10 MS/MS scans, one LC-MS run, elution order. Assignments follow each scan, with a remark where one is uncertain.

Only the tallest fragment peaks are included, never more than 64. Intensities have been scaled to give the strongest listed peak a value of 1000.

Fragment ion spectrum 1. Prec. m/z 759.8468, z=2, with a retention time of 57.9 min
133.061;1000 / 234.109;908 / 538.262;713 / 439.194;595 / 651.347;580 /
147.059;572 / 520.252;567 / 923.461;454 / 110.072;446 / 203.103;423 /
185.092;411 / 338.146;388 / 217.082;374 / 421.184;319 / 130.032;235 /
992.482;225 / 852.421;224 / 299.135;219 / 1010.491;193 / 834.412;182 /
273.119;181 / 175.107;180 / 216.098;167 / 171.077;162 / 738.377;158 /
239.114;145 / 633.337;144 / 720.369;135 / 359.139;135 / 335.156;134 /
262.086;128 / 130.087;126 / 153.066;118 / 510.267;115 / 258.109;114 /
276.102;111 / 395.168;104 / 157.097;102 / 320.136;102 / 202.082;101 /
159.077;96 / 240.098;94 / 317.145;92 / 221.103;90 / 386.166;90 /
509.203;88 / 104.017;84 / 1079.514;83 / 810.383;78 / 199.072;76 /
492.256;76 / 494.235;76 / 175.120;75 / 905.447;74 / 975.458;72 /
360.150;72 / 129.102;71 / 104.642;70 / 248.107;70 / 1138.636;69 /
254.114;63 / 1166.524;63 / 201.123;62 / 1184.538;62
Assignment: no peptide assigned
Precursor neutral mass: 1517.679 Da

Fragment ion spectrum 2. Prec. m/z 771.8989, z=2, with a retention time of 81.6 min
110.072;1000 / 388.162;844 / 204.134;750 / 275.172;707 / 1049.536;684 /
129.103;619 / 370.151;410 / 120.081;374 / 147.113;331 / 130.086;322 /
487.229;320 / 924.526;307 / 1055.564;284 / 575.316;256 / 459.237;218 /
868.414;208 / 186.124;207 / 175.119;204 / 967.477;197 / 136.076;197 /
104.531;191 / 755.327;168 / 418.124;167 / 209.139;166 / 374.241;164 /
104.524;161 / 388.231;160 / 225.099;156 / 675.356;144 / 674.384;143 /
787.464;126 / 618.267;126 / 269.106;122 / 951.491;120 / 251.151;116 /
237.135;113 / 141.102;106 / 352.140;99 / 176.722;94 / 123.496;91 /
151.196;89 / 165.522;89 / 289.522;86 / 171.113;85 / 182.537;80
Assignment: YSHVMHLVSNVAGK via the M+1 peak (0.99)
Modified residues: none; Organism: Bordetella bronchiseptica; Precursor neutral mass: 1541.783 Da (M+1 peak)
Annotation:
110.072;1000 Imm-H / 388.162;844 b(3) / 204.134;750 y(2) / 275.172;707 y(3) / 1049.536;684 unknown /
129.103;619 y(1)-H2O / 370.151;410 b(3)-H2O / 120.081;374 unknown / 147.113;331 y(1) / 130.086;322 y(1)-NH3 /
487.229;320 b(4) / 924.526;307 y(9) / 1055.564;284 y(10) / 575.316;256 y(6) / 459.237;218 a(4) /
868.414;208 b(7) / 186.124;207 y(2)-H2O / 175.119;204 unknown / 967.477;197 b(8) / 136.076;197 Imm-Y /
104.531;191 unknown / 755.327;168 b(6) / 418.124;167 unknown / 209.139;166 HV-CO internal / 374.241;164 y(4) /
104.524;161 unknown / 388.231;160 unknown / 225.099;156 SH internal / 675.356;144 unknown / 674.384;143 y(7) /
787.464;126 y(8) / 618.267;126 b(5) / 269.106;122 MH internal / 951.491;120 unknown / 251.151;116 HL internal /
237.135;113 HV internal / 141.102;106 unknown / 352.140;99 unknown / 176.722;94 unknown / 123.496;91 unknown /
151.196;89 unknown / 165.522;89 unknown / 289.522;86 unknown / 171.113;85 VA internal / 182.537;80 unknown

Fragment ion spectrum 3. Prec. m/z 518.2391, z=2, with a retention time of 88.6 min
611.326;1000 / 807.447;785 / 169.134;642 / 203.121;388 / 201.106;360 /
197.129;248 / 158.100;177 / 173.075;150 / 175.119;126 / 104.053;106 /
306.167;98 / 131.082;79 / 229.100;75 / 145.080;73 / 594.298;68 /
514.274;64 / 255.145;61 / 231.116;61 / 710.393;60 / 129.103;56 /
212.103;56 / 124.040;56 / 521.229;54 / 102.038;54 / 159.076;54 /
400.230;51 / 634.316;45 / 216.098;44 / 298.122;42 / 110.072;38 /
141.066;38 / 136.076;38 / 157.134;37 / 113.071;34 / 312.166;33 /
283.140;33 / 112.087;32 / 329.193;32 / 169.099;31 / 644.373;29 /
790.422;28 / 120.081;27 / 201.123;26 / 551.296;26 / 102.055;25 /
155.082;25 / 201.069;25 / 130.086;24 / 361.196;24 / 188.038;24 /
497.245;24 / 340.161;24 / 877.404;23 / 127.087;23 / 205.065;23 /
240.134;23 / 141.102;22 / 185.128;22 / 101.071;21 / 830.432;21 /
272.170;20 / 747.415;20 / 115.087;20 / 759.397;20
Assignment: GTNELC[Carbamidomethyl]WR (0.70)
Precursor neutral mass: 1034.464 Da
Annotation:
611.326;1000 unknown / 807.447;785 unknown / 169.134;642 unknown / 203.121;388 unknown / 201.106;360 unknown /
197.129;248 unknown / 158.100;177 unknown / 173.075;150 unknown / 175.119;126 y(1) / 104.053;106 unknown /
306.167;98 unknown / 131.082;79 a(2) / 229.100;75 unknown / 145.080;73 unknown / 594.298;68 unknown /
514.274;64 unknown / 255.145;61 unknown / 231.116;61 unknown / 710.393;60 unknown / 129.103;56 unknown /
212.103;56 unknown / 124.040;56 unknown / 521.229;54 y(3) / 102.038;54 unknown / 159.076;54 b(2) /
400.230;51 unknown / 634.316;45 y(4) / 216.098;44 unknown / 298.122;42 unknown / 110.072;38 unknown /
141.066;38 b(2)-H2O / 136.076;38 unknown / 157.134;37 unknown / 113.071;34 unknown / 312.166;33 unknown /
283.140;33 unknown / 112.087;32 Imm-R-NH3 / 329.193;32 unknown / 169.099;31 unknown / 644.373;29 unknown /
790.422;28 unknown / 120.081;27 unknown / 201.123;26 unknown / 551.296;26 unknown / 102.055;25 Imm-E /
155.082;25 unknown / 201.069;25 unknown / 130.086;24 unknown / 361.196;24 y(2) / 188.038;24 unknown /
497.245;24 b(5)-H2O / 340.161;24 unknown / 877.404;23 y(6) / 127.087;23 unknown / 205.065;23 unknown /
240.134;23 unknown / 141.102;22 unknown / 185.128;22 unknown / 101.071;21 unknown / 830.432;21 unknown /
272.170;20 unknown / 747.415;20 unknown / 115.087;20 unknown / 759.397;20 unknown

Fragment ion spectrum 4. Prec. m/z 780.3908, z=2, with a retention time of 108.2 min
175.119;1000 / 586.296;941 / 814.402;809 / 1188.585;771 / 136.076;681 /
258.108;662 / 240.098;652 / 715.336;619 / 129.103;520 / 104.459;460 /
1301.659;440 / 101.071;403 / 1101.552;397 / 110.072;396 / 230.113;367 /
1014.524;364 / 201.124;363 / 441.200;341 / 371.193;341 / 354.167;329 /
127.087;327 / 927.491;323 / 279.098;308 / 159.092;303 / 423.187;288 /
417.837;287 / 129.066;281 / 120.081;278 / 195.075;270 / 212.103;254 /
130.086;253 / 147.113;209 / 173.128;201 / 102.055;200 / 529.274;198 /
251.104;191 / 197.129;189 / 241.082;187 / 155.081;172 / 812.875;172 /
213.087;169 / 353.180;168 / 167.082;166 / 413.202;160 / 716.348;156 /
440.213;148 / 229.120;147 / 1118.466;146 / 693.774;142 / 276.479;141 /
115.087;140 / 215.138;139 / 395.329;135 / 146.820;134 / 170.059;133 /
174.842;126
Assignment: QELSSSIVEGPQER via the M+1 peak (0.99)
Modified residues: none; Organism: Bordetella bronchiseptica; Precursor neutral mass: 1558.767 Da (M+1 peak)
Annotation:
175.119;1000 y(1) / 586.296;941 y(5) / 814.402;809 y(7) / 1188.585;771 y(11) / 136.076;681 unknown /
258.108;662 b(2) / 240.098;652 b(2)-H2O / 715.336;619 y(6) / 129.103;520 unknown / 104.459;460 unknown /
1301.659;440 y(12) / 101.071;403 a(1) / 1101.552;397 y(10) / 110.072;396 unknown / 230.113;367 a(2) /
1014.524;364 y(9) / 201.124;363 LS internal / 441.200;341 b(4)-NH3 / 371.193;341 b(3) / 354.167;329 b(3)-NH3 /
127.087;327 GP-CO internal / 927.491;323 y(8) / 279.098;308 unknown / 159.092;303 unknown / 423.187;288 unknown /
417.837;287 unknown / 129.066;281 unknown / 120.081;278 unknown / 195.075;270 unknown / 212.103;254 unknown /
130.086;253 unknown / 147.113;209 unknown / 173.128;201 LS-CO internal / 102.055;200 Imm-E / 529.274;198 y(4) /
251.104;191 unknown / 197.129;189 unknown / 241.082;187 b(2)-NH3 / 155.081;172 GP internal / 812.875;172 unknown /
213.087;169 unknown / 353.180;168 b(3)-H2O / 167.082;166 unknown / 413.202;160 unknown / 716.348;156 unknown /
440.213;148 b(4)-H2O / 229.120;147 VE internal / 1118.466;146 unknown / 693.774;142 unknown / 276.479;141 unknown /
115.087;140 unknown / 215.138;139 unknown / 395.329;135 unknown / 146.820;134 unknown / 170.059;133 unknown /
174.842;126 unknown

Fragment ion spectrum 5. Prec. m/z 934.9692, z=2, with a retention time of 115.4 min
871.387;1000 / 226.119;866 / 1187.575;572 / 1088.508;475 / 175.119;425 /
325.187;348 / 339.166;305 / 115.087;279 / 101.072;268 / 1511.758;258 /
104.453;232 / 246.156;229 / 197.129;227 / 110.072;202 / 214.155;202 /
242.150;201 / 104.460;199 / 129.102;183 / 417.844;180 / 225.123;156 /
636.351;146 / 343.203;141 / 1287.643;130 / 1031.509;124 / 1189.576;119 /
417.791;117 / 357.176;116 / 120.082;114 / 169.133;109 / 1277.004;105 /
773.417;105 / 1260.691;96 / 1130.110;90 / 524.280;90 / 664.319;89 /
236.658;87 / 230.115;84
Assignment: QLDPQVVGEEHYQVAR via the M+1 peak (0.99)
Modified residues: none; Organism: Bordetella bronchiseptica; Precursor neutral mass: 1867.924 Da (M+1 peak)
Annotation:
871.387;1000 unknown / 226.119;866 PQ internal / 1187.575;572 y(10) / 1088.508;475 y(9) / 175.119;425 y(1) /
325.187;348 PQV internal / 339.166;305 b(3)-H2O / 115.087;279 unknown / 101.072;268 a(1) / 1511.758;258 y(13) /
104.453;232 unknown / 246.156;229 y(2) / 197.129;227 unknown / 110.072;202 Imm-H / 214.155;202 a(2) /
242.150;201 b(2) / 104.460;199 unknown / 129.102;183 unknown / 417.844;180 unknown / 225.123;156 b(2)-NH3 /
636.351;146 y(5) / 343.203;141 unknown / 1287.643;130 unknown / 1031.509;124 unknown / 1189.576;119 unknown /
417.791;117 unknown / 357.176;116 b(3) / 120.082;114 unknown / 169.133;109 unknown / 1277.004;105 unknown /
773.417;105 y(6) / 1260.691;96 unknown / 1130.110;90 unknown / 524.280;90 unknown / 664.319;89 b(6)-NH3 /
236.658;87 unknown / 230.115;84 unknown

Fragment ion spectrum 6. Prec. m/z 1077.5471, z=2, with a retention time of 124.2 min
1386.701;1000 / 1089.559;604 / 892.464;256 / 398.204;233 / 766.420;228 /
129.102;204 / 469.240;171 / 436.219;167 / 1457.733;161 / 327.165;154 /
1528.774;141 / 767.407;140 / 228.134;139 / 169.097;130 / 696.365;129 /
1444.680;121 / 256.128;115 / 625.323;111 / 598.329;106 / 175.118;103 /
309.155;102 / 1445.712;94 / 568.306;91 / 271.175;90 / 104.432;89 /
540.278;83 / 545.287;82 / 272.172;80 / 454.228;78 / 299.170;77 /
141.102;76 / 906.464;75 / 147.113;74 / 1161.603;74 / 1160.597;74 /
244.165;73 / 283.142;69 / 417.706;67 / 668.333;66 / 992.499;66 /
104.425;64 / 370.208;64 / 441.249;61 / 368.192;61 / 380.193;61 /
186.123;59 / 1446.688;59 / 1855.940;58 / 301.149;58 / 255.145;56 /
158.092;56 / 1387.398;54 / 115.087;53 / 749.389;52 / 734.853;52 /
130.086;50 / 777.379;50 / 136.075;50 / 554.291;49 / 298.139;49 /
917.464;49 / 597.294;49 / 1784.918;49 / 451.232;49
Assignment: VGAAPASAAAPEAPPEPAPASAPR via the M+1 peak (0.98)
Modified residues: none; Organism: Bordetella bronchiseptica; Precursor neutral mass: 2153.080 Da (M+1 peak)
Annotation:
1386.701;1000 y(14) / 1089.559;604 y(11) / 892.464;256 unknown / 398.204;233 PASAA internal / 766.420;228 y(8) /
129.102;204 a(2) / 469.240;171 PASAAA internal / 436.219;167 unknown / 1457.733;161 y(15) / 327.165;154 APAS internal /
1528.774;141 y(16) / 767.407;140 b(10) / 228.134;139 b(3) / 169.097;130 AP internal / 696.365;129 b(9) /
1444.680;121 unknown / 256.128;115 PAS internal / 625.323;111 b(8) / 598.329;106 y(6) / 175.118;103 y(1) /
309.155;102 unknown / 1445.712;94 unknown / 568.306;91 unknown / 271.175;90 a(4) / 104.432;89 unknown /
540.278;83 unknown / 545.287;82 unknown / 272.172;80 y(2) / 454.228;78 unknown / 299.170;77 b(4) /
141.102;76 AP-CO internal / 906.464;75 unknown / 147.113;74 unknown / 1161.603;74 y(12) M+1 / 1160.597;74 y(12) /
244.165;73 unknown / 283.142;69 unknown / 417.706;67 unknown / 668.333;66 unknown / 992.499;66 y(10) /
104.425;64 unknown / 370.208;64 unknown / 441.249;61 unknown / 368.192;61 unknown / 380.193;61 unknown /
186.123;59 unknown / 1446.688;59 unknown / 1855.940;58 unknown / 301.149;58 ASAA internal / 255.145;56 y(2)-NH3 /
158.092;56 y(1)-NH3 / 1387.398;54 unknown / 115.087;53 unknown / 749.389;52 b(10)-H2O / 734.853;52 unknown /
130.086;50 unknown / 777.379;50 unknown / 136.075;50 unknown / 554.291;49 b(7) / 298.139;49 APE internal /
917.464;49 unknown / 597.294;49 unknown / 1784.918;49 unknown / 451.232;49 unknown

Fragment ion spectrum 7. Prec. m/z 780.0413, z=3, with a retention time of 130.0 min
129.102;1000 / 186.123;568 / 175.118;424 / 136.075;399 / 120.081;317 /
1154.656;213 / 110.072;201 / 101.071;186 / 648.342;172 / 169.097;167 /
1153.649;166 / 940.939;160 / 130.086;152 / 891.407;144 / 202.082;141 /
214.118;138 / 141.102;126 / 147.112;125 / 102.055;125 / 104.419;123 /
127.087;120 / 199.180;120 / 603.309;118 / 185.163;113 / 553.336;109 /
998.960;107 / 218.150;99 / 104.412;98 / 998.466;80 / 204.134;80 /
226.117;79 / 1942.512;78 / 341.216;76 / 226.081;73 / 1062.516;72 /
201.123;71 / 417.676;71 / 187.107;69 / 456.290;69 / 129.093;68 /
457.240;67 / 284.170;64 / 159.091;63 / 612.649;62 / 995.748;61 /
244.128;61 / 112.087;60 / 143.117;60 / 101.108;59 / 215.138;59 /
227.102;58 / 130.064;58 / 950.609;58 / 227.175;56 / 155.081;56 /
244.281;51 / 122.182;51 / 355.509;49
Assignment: NVKDVMGTEDEVRTDTWVSR via the M+1 peak (0.90)
Modified residues: none; Organism: Bordetella bronchiseptica; Precursor neutral mass: 2337.102 Da (M+1 peak)
Annotation:
129.102;1000 unknown / 186.123;568 a(2) / 175.118;424 y(1) / 136.075;399 unknown / 120.081;317 unknown /
1154.656;213 unknown / 110.072;201 unknown / 101.071;186 unknown / 648.342;172 y(5) / 169.097;167 unknown /
1153.649;166 unknown / 940.939;160 y(16)++ / 130.086;152 unknown / 891.407;144 y(15)++ / 202.082;141 unknown /
214.118;138 b(2) / 141.102;126 unknown / 147.112;125 unknown / 102.055;125 Imm-E / 104.419;123 unknown /
127.087;120 unknown / 199.180;120 unknown / 603.309;118 unknown / 185.163;113 unknown / 553.336;109 unknown /
998.960;107 y(17)++ M+1 / 218.150;99 unknown / 104.412;98 unknown / 998.466;80 y(17)++ / 204.134;80 unknown /
226.117;79 unknown / 1942.512;78 unknown / 341.216;76 unknown / 226.081;73 unknown / 1062.516;72 y(18)++ /
201.123;71 unknown / 417.676;71 unknown / 187.107;69 unknown / 456.290;69 unknown / 129.093;68 unknown /
457.240;67 b(4) / 284.170;64 unknown / 159.091;63 Imm-W / 612.649;62 unknown / 995.748;61 unknown /
244.128;61 unknown / 112.087;60 Imm-R-NH3 / 143.117;60 unknown / 101.108;59 Imm-K / 215.138;59 unknown /
227.102;58 unknown / 130.064;58 unknown / 950.609;58 unknown / 227.175;56 unknown / 155.081;56 unknown /
244.281;51 unknown / 122.182;51 unknown / 355.509;49 unknown

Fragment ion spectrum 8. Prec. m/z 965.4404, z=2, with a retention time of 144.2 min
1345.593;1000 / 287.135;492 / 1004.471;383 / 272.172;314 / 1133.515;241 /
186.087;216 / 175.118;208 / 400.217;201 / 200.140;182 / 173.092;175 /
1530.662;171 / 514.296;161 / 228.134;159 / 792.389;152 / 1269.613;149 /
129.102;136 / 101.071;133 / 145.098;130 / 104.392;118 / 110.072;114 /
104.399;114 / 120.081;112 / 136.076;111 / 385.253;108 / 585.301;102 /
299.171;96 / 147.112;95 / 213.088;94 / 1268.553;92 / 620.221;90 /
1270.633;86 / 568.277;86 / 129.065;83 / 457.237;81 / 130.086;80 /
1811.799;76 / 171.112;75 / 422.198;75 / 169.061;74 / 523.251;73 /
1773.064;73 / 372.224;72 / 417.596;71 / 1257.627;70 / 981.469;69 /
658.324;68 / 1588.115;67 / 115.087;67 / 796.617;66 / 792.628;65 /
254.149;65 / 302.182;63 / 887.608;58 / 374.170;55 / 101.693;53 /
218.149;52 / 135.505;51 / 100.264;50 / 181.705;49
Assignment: TANLGQPDEPDYDEIPR (0.99)
Modified residues: none; Mass error: -4.6 ppm; Organism: Bordetella bronchiseptica; Precursor neutral mass: 1928.866 Da; Cleavage: one end was not made by the enzyme
Annotation:
1345.593;1000 y(11) / 287.135;492 b(3) / 1004.471;383 y(8) / 272.172;314 y(2) / 1133.515;241 y(9) /
186.087;216 AN internal / 175.118;208 y(1) / 400.217;201 b(4) / 200.140;182 NL-CO internal / 173.092;175 b(2) /
1530.662;171 y(13) / 514.296;161 y(4) / 228.134;159 NL internal / 792.389;152 y(6) / 1269.613;149 unknown /
129.102;136 unknown / 101.071;133 Imm-Q / 145.098;130 a(2) / 104.392;118 unknown / 110.072;114 unknown /
104.399;114 unknown / 120.081;112 unknown / 136.076;111 Imm-Y / 385.253;108 y(3) / 585.301;102 b(6) /
299.171;96 ANL internal / 147.112;95 unknown / 213.088;94 PD internal / 1268.553;92 unknown / 620.221;90 PDYDE internal /
1270.633;86 unknown / 568.277;86 b(6)-NH3 / 129.065;83 unknown / 457.237;81 b(5) / 130.086;80 unknown /
1811.799;76 y(16)-NH3 / 171.112;75 LG internal / 422.198;75 unknown / 169.061;74 unknown / 523.251;73 unknown /
1773.064;73 unknown / 372.224;72 a(4) / 417.596;71 unknown / 1257.627;70 unknown / 981.469;69 unknown /
658.324;68 unknown / 1588.115;67 unknown / 115.087;67 unknown / 796.617;66 unknown / 792.628;65 unknown /
254.149;65 unknown / 302.182;63 unknown / 887.608;58 unknown / 374.170;55 unknown / 101.693;53 unknown /
218.149;52 unknown / 135.505;51 unknown / 100.264;50 unknown / 181.705;49 unknown

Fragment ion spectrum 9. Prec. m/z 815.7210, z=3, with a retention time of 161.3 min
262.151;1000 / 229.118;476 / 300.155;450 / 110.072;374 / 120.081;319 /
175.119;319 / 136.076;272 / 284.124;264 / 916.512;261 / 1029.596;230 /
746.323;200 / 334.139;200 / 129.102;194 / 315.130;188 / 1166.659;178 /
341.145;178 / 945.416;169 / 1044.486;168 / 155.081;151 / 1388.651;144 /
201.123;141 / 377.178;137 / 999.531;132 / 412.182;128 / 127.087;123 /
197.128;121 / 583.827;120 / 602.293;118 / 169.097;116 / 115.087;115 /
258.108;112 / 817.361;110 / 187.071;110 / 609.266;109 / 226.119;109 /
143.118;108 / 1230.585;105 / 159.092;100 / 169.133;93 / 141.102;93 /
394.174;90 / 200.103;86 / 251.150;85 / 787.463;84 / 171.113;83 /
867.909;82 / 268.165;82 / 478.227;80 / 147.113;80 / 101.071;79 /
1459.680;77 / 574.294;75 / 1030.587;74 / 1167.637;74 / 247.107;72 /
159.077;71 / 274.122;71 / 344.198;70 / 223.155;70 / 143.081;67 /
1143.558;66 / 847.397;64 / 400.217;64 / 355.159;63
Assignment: IDAAGPADAGFAGTSVVQAHMTN[Deamidated]SR (0.99)
Modified residues: deamidation on N23; Mass error: +0.9 ppm; Organism: Bordetella bronchiseptica; Precursor neutral mass: 2444.141 Da
Annotation:
262.151;1000 y(2) / 229.118;476 b(2) / 300.155;450 b(3) / 110.072;374 Imm-H / 120.081;319 Imm-F /
175.119;319 y(1) / 136.076;272 unknown / 284.124;264 PAD internal / 916.512;261 unknown / 1029.596;230 unknown /
746.323;200 y(6) / 334.139;200 unknown / 129.102;194 unknown / 315.130;188 DAAG internal / 1166.659;178 unknown /
341.145;178 GPAD internal / 945.416;169 y(8) / 1044.486;168 y(9) / 155.081;151 GP internal / 1388.651;144 y(13) /
201.123;141 a(2) / 377.178;137 y(3) / 999.531;132 unknown / 412.182;128 PADAG internal / 127.087;123 GP-CO internal /
197.128;121 unknown / 583.827;120 unknown / 602.293;118 unknown / 169.097;116 PA internal / 115.087;115 AA-CO internal /
258.108;112 DAA internal / 817.361;110 y(7) / 187.071;110 DA internal / 609.266;109 y(5) / 226.119;109 AGP internal /
143.118;108 unknown / 1230.585;105 y(11) / 159.092;100 unknown / 169.133;93 unknown / 141.102;93 PA-CO internal /
394.174;90 unknown / 200.103;86 QA internal / 251.150;85 unknown / 787.463;84 unknown / 171.113;83 unknown /
867.909;82 y(17)++ / 268.165;82 unknown / 478.227;80 y(4) / 147.113;80 unknown / 101.071;79 Imm-Q /
1459.680;77 y(14) / 574.294;75 unknown / 1030.587;74 unknown / 1167.637;74 unknown / 247.107;72 unknown /
159.077;71 GT internal / 274.122;71 unknown / 344.198;70 unknown / 223.155;70 unknown / 143.081;67 AA internal /
1143.558;66 y(10) / 847.397;64 unknown / 400.217;64 unknown / 355.159;63 PADA internal

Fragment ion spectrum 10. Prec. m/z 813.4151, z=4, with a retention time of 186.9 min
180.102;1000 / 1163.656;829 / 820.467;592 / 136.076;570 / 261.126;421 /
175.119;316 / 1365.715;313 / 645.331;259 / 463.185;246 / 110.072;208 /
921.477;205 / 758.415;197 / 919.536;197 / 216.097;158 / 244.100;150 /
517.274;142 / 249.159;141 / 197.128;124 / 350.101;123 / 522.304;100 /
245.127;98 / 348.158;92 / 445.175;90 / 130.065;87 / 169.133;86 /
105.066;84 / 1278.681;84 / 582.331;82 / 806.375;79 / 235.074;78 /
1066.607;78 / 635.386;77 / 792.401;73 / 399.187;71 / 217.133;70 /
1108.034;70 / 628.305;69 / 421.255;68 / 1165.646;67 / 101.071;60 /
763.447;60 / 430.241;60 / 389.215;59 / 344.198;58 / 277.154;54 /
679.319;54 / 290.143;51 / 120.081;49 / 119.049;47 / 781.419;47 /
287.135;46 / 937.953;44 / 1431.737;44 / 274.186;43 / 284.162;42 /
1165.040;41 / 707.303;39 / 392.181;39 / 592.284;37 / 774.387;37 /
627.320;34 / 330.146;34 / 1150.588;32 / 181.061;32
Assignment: SQAPAHSLPSYLDAEHLGPWGIYLQQVDR via the M+2 peak (0.99)
Modified residues: none; Organism: Bordetella bronchiseptica; Precursor neutral mass: 3249.631 Da (M+2 peak)
Annotation:
180.102;1000 unknown / 1163.656;829 unknown / 820.467;592 unknown / 136.076;570 Imm-Y / 261.126;421 unknown /
175.119;316 y(1) / 1365.715;313 unknown / 645.331;259 y(5) / 463.185;246 unknown / 110.072;208 Imm-H /
921.477;205 y(7) / 758.415;197 y(6) / 919.536;197 unknown / 216.097;158 b(2) / 244.100;150 unknown /
517.274;142 y(4) / 249.159;141 unknown / 197.128;124 unknown / 350.101;123 unknown / 522.304;100 unknown /
245.127;98 unknown / 348.158;92 PSY internal / 445.175;90 unknown / 130.065;87 unknown / 169.133;86 unknown /
105.066;84 unknown / 1278.681;84 unknown / 582.331;82 unknown / 806.375;79 unknown / 235.074;78 unknown /
1066.607;78 unknown / 635.386;77 unknown / 792.401;73 b(8) / 399.187;71 unknown / 217.133;70 unknown /
1108.034;70 b(21)++ / 628.305;69 y(5)-NH3 / 421.255;68 unknown / 1165.646;67 unknown / 101.071;60 Imm-Q /
763.447;60 unknown / 430.241;60 unknown / 389.215;59 y(3) / 344.198;58 unknown / 277.154;54 unknown /
679.319;54 b(7) / 290.143;51 y(2) / 120.081;49 unknown / 119.049;47 unknown / 781.419;47 unknown /
287.135;46 b(3) / 937.953;44 b(18)++ / 1431.737;44 y(12) / 274.186;43 unknown / 284.162;42 unknown /
1165.040;41 unknown / 707.303;39 unknown / 392.181;39 YLD internal / 592.284;37 b(6) / 774.387;37 b(8)-H2O /
627.320;34 y(5)-H2O / 330.146;34 PSY-H2O internal / 1150.588;32 unknown / 181.061;32 unknown

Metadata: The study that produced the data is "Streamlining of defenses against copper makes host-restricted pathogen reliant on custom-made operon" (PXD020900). The sample was sourced from Bordetella bronchiseptica. Recorded for this sample: material: cells; medium: Stainer-Scholte medium. The proteins underwent trypsin digestion. Measurements were performed with Q Exactive as the instrument.